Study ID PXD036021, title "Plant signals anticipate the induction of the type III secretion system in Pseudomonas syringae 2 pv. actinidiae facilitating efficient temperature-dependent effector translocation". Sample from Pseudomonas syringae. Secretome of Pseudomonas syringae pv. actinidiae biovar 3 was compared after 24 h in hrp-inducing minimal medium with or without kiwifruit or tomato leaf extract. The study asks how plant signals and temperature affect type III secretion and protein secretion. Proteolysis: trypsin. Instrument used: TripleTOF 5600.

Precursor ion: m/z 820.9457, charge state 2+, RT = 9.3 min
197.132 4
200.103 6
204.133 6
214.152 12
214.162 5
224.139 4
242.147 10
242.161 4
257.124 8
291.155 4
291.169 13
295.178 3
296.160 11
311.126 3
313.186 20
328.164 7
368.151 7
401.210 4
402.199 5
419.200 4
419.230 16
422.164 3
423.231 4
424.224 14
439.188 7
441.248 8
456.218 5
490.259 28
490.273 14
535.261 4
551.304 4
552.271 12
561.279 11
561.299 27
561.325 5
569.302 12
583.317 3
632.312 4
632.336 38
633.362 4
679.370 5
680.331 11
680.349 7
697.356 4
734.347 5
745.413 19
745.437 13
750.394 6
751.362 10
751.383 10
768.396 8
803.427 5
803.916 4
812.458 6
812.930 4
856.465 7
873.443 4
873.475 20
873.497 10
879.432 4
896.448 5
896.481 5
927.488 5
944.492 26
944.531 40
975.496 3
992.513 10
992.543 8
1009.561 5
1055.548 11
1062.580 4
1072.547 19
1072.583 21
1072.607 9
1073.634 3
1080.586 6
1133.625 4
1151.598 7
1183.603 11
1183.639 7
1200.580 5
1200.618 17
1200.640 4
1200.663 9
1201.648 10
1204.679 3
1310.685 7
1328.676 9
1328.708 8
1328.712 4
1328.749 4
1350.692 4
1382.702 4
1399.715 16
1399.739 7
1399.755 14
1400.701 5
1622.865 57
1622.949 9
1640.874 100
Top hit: QLAQQQAQLAAAQSGK (prob. 99%)
Modified residues: none
Formula: C68H117N23O24
Cleavages seen: 13 of 15
Protein match: FlxA-like protein (YA0595_19035, A0AAW4E3L7)
Location: 88-103
Precursor neutral mass: 1639.877 Da
Stretches of unproven order: Q1-L2, G15-K16
Ions assigned:
| m/z | ion |
|---|---|
| 200.103 | internal-AQ |
| 204.133 | y2 |
| 214.152 | a2 |
| 224.139 | b2-H2O |
| 242.147 | b2 |
| 257.124 | internal-QQ |
| 291.169 | y3 |
| 295.178 | b3-H2O |
| 296.160 | b3-NH3 |
| 313.186 | b3 |
| 401.210 | y4-H2O |
| 402.199 | y4-NH3 |
| 419.230 | y4 |
| 423.231 | b4-H2O |
| 424.224 | b4-NH3 |
| 441.248 | b4 |
| 456.218 | internal-AQQQ |
| 490.259 | y5 |
| 551.304 | b5-H2O |
| 552.271 | b5-NH3 |
| 561.299 | y6 |
| 569.302 | b5 |
| 632.336 | y7 |
| 680.331 | b6-NH3 |
| 697.356 | b6 |
| 745.413 | y8 |
| 750.394 | b7-H2O |
| 751.383 | b7-NH3 |
| 768.396 | b7 |
| 856.465 | y9-NH3 |
| 873.475 | y9 |
| 879.432 | b8-NH3 |
| 896.448 | b8 |
| 927.488 | y10-NH3 |
| 944.531 | y10 |
| 992.513 | b9-NH3 |
| 1009.561 | b9 |
| 1055.548 | y11-NH3 |
| 1062.580 | b10-H2O |
| 1072.583 | y11 |
| 1080.586 | b10 |
| 1133.625 | b11-H2O |
| 1151.598 | b11 |
| 1183.603 | y12-NH3 |
| 1200.640 | y12 |
| 1310.685 | y13-H2O |
| 1328.676 | y13 |
| 1350.692 | b13 |
| 1382.702 | y14-NH3 |
| 1399.739 | y14 |
| 1640.874 | precursor |